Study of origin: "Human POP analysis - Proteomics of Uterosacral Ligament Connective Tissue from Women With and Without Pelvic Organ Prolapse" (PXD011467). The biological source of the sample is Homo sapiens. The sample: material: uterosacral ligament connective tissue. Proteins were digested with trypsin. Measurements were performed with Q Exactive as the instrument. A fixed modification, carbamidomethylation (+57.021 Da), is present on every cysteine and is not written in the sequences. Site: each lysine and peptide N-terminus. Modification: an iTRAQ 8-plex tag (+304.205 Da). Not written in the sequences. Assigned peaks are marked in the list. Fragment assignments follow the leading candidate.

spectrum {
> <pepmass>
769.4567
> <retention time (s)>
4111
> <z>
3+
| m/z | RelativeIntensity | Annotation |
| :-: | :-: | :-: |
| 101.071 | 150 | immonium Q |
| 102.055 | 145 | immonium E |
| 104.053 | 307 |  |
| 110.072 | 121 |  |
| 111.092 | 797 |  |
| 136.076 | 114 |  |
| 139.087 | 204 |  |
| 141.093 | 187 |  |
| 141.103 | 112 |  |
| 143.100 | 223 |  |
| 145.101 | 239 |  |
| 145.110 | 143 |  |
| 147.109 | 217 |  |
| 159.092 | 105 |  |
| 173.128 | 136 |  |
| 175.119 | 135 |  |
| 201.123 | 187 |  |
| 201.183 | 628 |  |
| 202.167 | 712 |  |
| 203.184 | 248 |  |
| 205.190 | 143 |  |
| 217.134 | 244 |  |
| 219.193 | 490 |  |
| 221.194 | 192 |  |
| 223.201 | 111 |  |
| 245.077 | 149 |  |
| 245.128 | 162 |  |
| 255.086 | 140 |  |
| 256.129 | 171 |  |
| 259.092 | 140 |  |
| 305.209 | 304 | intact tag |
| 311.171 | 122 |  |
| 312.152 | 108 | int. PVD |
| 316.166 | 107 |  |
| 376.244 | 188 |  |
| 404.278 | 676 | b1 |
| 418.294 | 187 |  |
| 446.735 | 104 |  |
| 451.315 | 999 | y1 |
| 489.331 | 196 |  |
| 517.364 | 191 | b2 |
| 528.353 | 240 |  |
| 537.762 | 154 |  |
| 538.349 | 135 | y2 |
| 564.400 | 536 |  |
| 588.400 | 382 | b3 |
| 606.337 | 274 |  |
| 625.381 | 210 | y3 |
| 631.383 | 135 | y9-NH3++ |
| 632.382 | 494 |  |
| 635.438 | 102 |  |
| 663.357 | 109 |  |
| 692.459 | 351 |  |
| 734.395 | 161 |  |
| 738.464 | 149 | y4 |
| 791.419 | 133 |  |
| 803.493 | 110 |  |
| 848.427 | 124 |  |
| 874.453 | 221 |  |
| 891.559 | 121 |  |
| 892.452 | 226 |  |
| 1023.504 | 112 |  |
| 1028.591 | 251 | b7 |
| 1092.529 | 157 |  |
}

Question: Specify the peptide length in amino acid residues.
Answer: A total of 16 residues.

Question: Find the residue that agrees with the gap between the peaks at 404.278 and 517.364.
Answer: The two peaks differ by 113.086; this matches leucine or isoleucine (L/I), residue mass 113.084.

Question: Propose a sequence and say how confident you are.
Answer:
1) VIAPVDEVQISILSSK - high